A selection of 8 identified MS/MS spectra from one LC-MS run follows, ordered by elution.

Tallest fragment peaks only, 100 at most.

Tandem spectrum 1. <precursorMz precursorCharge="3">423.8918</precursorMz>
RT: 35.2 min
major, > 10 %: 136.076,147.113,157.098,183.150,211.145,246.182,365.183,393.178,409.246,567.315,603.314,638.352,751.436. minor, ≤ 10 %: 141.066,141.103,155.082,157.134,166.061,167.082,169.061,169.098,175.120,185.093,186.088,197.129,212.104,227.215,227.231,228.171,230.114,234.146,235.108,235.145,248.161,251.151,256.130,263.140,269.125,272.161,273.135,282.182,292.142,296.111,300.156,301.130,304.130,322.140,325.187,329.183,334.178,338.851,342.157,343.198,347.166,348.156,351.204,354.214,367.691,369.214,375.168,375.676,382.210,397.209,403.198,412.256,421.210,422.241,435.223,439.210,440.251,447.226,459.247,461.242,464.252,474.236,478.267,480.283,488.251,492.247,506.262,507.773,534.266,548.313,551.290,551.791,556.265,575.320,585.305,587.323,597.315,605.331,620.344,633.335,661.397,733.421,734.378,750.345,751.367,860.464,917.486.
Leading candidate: APSPGNIVHYSK (0.90)
Modifications: none; Formula: C57H88N16O17; Precursor error: +1.8 ppm; Explained intensity: 14%; Stretches of unproven order: A1-P2, N6-I7
What each peak is: imm(Y) at 136.08, a2 at 141.10, y1 at 147.11, b2 at 169.10, y2 at 234.15, b3 at 256.13, y9^3 at 338.85, y3 at 397.21, y8^2 at 459.25, y9^2 at 507.77, y4 at 534.27, y10^2 at 551.29, y10^2 iso1 at 551.79, y5 at 633.34, y7 at 860.46, y8 at 917.49

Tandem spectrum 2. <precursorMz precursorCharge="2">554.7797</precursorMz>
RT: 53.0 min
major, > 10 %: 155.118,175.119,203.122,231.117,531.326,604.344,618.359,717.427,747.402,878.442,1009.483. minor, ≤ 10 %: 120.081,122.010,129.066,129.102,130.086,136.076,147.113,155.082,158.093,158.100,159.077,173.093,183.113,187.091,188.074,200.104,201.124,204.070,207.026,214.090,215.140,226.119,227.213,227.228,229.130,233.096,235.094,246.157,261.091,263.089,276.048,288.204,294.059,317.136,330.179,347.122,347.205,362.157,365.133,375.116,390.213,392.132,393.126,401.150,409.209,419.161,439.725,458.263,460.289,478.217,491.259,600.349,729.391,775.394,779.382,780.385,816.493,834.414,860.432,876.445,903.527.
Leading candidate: VMMESALTAR (0.99)
Modifications: none; Formula: C45H81N13O15S2; Precursor error: +2.9 ppm; Explained intensity: 73%; Stretches of unproven order: none
What each peak is: internal TA-H2O at 155.08, y1-NH3 at 158.09, internal SA at 159.08, internal TA at 173.09, y1 at 175.12, a2 at 203.12, internal LT at 215.14, y2-NH3 at 229.13, b2 at 231.12, internal ME-CO at 233.10, internal MM-CO at 235.09, y2 at 246.16, internal ME at 261.09, internal MM at 263.09, y3-NH3 at 330.18, y3 at 347.21, b3 at 362.16, internal MME at 392.13, internal MESA at 419.16, y8^2 at 439.73, y4 at 460.29, y5 at 531.33, y6-H2O at 600.35, y6 at 618.36, y7-H2O at 729.39, y7 at 747.40, y8-H2O at 860.43, y8 at 878.44, y9 at 1009.48

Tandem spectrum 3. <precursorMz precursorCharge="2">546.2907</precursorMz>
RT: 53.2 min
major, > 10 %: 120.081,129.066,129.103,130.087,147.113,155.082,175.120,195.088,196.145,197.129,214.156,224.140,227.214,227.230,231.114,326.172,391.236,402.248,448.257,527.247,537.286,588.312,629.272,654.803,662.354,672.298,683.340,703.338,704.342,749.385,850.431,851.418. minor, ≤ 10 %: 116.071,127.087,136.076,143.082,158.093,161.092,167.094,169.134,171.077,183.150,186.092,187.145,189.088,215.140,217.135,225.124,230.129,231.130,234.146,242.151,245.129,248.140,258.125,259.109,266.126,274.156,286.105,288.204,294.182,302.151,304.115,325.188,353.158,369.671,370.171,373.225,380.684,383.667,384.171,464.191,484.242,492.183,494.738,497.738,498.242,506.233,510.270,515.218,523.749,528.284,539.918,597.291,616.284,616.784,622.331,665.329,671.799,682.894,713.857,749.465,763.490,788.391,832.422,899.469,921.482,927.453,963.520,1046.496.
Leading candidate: QITSDVGPFK (0.99)
Modifications: none; Formula: C49H78N12O16; Precursor error: +0.9 ppm; Explained intensity: 55%; Stretches of unproven order: D5-V6
What each peak is: imm(F) at 120.08, internal GP-CO at 127.09, y1-H2O at 129.10, y1-NH3 at 130.09, y1 at 147.11, internal GP at 155.08, internal TS-CO at 161.09, internal TS-H2O at 171.08, internal IT-CO at 187.15, internal TS at 189.09, internal IT-H2O at 197.13, a2 at 214.16, internal IT at 215.14, internal PF-CO at 217.14, b2-H2O at 224.14, b2-NH3 at 225.12, b2 at 242.15, internal PF at 245.13, internal TSD-H2O at 286.11, y2 at 294.18, internal GPF at 302.15, internal TSD at 304.12, b3-H2O at 325.19, b3-NH3 at 326.17, y3-H2O at 373.23, y3 at 391.24, y4 at 448.26, b5-H2O at 527.25, prec-H2O^2 at 537.29, y6 at 662.35, b7-H2O at 683.34, y7 at 749.39, y8-H2O at 832.42, y8 at 850.43, b9-H2O at 927.45, y9 at 963.52

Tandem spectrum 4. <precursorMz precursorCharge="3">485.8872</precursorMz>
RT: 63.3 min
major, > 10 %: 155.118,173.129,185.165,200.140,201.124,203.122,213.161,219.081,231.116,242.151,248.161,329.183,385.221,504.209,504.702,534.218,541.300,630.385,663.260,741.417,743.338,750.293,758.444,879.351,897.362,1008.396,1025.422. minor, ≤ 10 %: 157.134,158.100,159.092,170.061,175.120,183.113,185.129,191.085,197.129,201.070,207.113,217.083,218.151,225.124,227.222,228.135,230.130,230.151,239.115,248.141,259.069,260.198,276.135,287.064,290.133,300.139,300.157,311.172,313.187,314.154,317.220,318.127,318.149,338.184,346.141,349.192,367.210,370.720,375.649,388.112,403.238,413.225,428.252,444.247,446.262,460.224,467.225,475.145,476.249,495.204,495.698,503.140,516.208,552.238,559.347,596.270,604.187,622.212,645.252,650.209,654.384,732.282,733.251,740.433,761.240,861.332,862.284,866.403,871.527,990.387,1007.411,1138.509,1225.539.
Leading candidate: VMSLQFSEC[+45.9877]HTK (0.90)
What each peak is: a2 at 203.12, y2-H2O at 230.15, b2 at 231.12, y2 at 248.16, b3-H2O at 300.14, internal SLQ-H2O at 311.17, b3 at 318.15, internal SLQ at 329.18, y3-H2O at 367.21, y6^2 at 375.65, y3 at 385.22, internal C[+45.9877]HT at 388.11, b4-H2O at 413.23, internal MSLQ at 460.22, internal SLQF at 476.25, internal SEC[+45.9877]H at 503.14, y8-H2O^2 at 504.21, y8-NH3^2 at 504.70, y4-H2O at 516.21, y4 at 534.22, y5-H2O at 645.25, y5 at 663.26, y6-H2O at 732.28, y6 at 750.29, y7-H2O at 879.35, y7 at 897.36, y8-H2O at 1007.41, y8-NH3 at 1008.40, y8 at 1025.42, y9 at 1138.51, y10 at 1225.54

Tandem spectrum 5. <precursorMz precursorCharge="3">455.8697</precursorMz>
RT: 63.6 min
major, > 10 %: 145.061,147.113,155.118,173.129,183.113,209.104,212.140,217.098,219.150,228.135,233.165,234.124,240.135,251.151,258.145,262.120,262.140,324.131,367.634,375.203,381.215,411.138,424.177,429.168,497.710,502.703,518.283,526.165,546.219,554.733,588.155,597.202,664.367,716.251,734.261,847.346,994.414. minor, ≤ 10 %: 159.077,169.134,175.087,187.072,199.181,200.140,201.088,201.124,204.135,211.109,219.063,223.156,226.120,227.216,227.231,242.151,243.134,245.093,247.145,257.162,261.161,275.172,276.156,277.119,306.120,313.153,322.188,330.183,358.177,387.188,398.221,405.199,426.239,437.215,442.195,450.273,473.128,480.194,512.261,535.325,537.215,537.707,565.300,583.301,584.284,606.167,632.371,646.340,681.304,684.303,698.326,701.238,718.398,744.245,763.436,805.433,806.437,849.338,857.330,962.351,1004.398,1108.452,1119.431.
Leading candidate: GSINFLHADC[+45.9877]DK (0.90)
What each peak is: b2 at 145.06, y1 at 147.11, b3-H2O at 240.14, b3 at 258.15, y2 at 262.14, internal LHA at 322.19, internal HAD at 324.13, y6^2 at 367.63, internal INF at 375.20, internal FLH at 398.22, y3 at 411.14, y7^2 at 424.18, internal LHAD at 437.22, internal HADC[+45.9877] at 473.13, y8^2 at 497.71, internal NFLH at 512.26, y4 at 526.17, y9-NH3^2 at 546.22, y9^2 at 554.73, y5 at 597.20, y6-H2O at 716.25, y6 at 734.26, y7 at 847.35, y8 at 994.41, y9 at 1108.45
Likely also present: TGTAEVSSILEEK, charge 3, m/z 455.23; its peaks: b2 at 159.08, y2 at 276.16, y3 at 405.20, y4 at 518.28, y6 at 718.40, y7 at 805.43

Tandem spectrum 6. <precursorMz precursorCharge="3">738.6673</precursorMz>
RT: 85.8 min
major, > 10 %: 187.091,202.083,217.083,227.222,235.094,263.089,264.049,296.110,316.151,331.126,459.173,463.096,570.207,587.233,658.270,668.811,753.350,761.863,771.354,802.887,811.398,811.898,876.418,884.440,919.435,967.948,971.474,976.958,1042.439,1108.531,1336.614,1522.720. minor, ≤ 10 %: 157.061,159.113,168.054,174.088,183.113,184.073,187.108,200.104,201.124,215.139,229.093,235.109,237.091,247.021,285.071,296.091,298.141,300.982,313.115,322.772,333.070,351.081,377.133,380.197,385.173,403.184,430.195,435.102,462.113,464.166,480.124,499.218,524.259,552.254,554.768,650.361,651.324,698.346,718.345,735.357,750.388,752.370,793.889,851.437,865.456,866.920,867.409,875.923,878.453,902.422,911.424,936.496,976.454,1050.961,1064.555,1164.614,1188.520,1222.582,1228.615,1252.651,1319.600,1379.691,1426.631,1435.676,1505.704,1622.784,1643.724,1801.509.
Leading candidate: IC[+45.9877]NSEVSVNNHSILAQYC[+45.9877]K (0.90)
What each peak is: internal VS-CO at 159.11, internal NS-CO at 174.09, internal SI-H2O at 183.11, internal NS-H2O at 184.07, internal VS at 187.11, internal AQ at 200.10, internal SI at 201.12, internal NS at 202.08, internal SE at 217.08, internal NN at 229.09, a2 at 235.09, b2 at 263.09, internal C[+45.9877]N at 264.05, y2 at 296.11, internal SEV-H2O at 298.14, internal NSE-H2O at 313.12, internal SEV at 316.15, internal NSE at 331.13, internal C[+45.9877]NS-H2O at 333.07, internal C[+45.9877]NS at 351.08, b3 at 377.13, internal SEVS at 403.18, internal NSEV at 430.20, y3 at 459.17, b4 at 464.17, internal C[+45.9877]NSE at 480.12, y9^2 at 554.77, y4-NH3 at 570.21, y4 at 587.23, y5 at 658.27, y11^2 at 668.81, y12^2 at 718.35, y13-NH3^2 at 753.35, y13^2 at 761.86, y6 at 771.35, y14-NH3^2 at 802.89, y14^2 at 811.40, y14^2 iso1 at 811.90, y15-H2O^2 at 866.92, y7-NH3 at 867.41, y15^2 at 875.92, y15^2 iso1 at 876.42, y7 at 884.44, y16^2 at 919.44, y17-NH3^2 at 967.95, y8 at 971.47, y17^2 at 976.45, y17^2 iso1 at 976.96, y18-NH3^2 at 1042.44, y18^2 at 1050.96, y9 at 1108.53, y10 at 1222.58, y11-NH3 at 1319.60, y11 at 1336.61, y12 at 1435.68, y13-NH3 at 1505.70, y13 at 1522.72

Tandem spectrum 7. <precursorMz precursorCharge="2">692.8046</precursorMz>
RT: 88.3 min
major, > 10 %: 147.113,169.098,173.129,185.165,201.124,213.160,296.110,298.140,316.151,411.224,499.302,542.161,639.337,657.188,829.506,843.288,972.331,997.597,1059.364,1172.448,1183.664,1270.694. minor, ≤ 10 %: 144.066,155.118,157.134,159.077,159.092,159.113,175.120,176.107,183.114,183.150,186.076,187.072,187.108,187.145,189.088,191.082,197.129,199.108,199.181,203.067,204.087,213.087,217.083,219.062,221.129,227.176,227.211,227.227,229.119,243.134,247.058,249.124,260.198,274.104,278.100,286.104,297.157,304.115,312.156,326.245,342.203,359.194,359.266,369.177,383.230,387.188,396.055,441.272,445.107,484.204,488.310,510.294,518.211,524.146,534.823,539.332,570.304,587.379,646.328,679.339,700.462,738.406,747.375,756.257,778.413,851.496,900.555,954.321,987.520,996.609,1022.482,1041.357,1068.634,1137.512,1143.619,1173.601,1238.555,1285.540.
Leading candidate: VLISESVDPC[+45.9877]C[+45.9877]K (0.90)
What each peak is: y1 at 147.11, internal SV-CO at 159.11, internal SV-H2O at 169.10, internal IS-CO at 173.13, internal IS-H2O at 183.11, a2 at 185.17, internal SV at 187.11, internal SE-CO at 189.09, internal LI-CO at 199.18, internal IS at 201.12, internal DP at 213.09, b2 at 213.16, internal SE at 217.08, internal PC[+45.9877]-CO at 219.06, internal LI at 227.18, internal PC[+45.9877] at 247.06, y2-H2O at 278.10, internal SES-H2O at 286.10, y2 at 296.11, internal ESV-H2O at 298.14, internal SES at 304.12, internal VDP at 312.16, internal ESV at 316.15, b3 at 326.25, internal PC[+45.9877]C[+45.9877] at 396.06, y3 at 445.11, y4-H2O at 524.15, y4 at 542.16, y5 at 657.19, y6 at 756.26, y7 at 843.29, y8-H2O at 954.32, y8 at 972.33, y9-H2O at 1041.36, y9 at 1059.36, y10 at 1172.45, y11 at 1285.54

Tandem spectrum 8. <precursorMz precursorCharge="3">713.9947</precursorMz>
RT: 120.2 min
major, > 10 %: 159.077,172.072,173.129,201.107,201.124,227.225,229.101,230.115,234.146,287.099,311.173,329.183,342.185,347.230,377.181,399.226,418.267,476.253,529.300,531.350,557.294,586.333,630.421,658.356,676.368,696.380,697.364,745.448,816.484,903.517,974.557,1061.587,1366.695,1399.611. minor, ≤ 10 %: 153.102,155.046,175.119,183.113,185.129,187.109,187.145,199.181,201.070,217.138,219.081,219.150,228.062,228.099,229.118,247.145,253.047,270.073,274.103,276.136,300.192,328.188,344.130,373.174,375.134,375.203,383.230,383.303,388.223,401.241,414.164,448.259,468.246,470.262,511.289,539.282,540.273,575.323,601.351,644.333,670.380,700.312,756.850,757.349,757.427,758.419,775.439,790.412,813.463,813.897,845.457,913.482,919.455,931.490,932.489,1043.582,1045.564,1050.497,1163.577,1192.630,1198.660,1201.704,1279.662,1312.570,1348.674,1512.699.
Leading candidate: NGDPMILSC[+45.9877]LMEHLYTEK (0.90)
What each peak is: b2-NH3 at 155.05, b2 at 172.07, b3-NH3 at 270.07, b3 at 287.10, y4 at 540.27, y11^2 at 700.31, y12^2 at 756.85, y12^2 iso1 at 757.35, y6 at 790.41, y7 at 919.46, y8 at 1050.50, y9 at 1163.58, y10 at 1312.57, y11 at 1399.61, y12 at 1512.70
Likely also present: TVVTQFVSSMSASADVLALSK, charge 3, m/z 714.38; its peaks: b2 at 201.12, y2 at 234.15, b3 at 300.19, y3 at 347.23, b4 at 401.24, y4 at 418.27, b5 at 529.30, y5 at 531.35, y6 at 630.42, b6 at 676.37, y7 at 745.45, b7 at 775.44, y8 at 816.48, y9 at 903.52, y10 at 974.56, y11 at 1061.59, y12 at 1192.63, y13 at 1279.66, y14 at 1366.70

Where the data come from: This sample is of Danio rerio origin. Digestion: trypsin. Spectra were acquired by HCD fragmentation.